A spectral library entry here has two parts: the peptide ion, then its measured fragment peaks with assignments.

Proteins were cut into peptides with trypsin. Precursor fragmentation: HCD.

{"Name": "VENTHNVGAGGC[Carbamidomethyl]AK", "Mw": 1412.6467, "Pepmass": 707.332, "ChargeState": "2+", "mz_array": [152.06,164.12,192.08,200.14,201.12,216.09,218.15,229.12,252.11,378.18,435.20,485.73,492.22,527.25,529.23,536.26,553.27,563.26,581.27,584.76,593.28,620.28,648.79,649.30,657.80,663.29,695.31,698.32,698.82,719.35,794.38,833.39,835.39,851.40,877.42,970.46,1071.50,1106.78,1168.12,1185.55], "intensity_array": [0.33,0.14,0.18,0.13,0.34,0.15,0.26,0.40,0.26,0.29,0.21,0.41,0.41,0.10,0.10,0.10,0.15,0.26,0.21,0.11,0.49,1.00,0.13,0.13,0.22,0.13,0.39,0.32,0.51,0.31,0.34,0.46,0.15,0.14,0.12,0.26,0.16,0.10,0.20,0.13], "ann": ["","","","y2-H2O+","a2+","","y2+","b2+","internal-HN","y3+","y4+","y10++","y5+","y11-H2O++","","y11++","a5+","y6+","b5+","y12-NH3++","y12++","y7+","y13-H2O++","y13-H2O++ M+1","y13++","","b6+","precursor-H2O++","precursor-NH3++","y8+","b7+","y9+","","b8+","","y10+","y11+","","","y12+"]}
Conf.: almost certain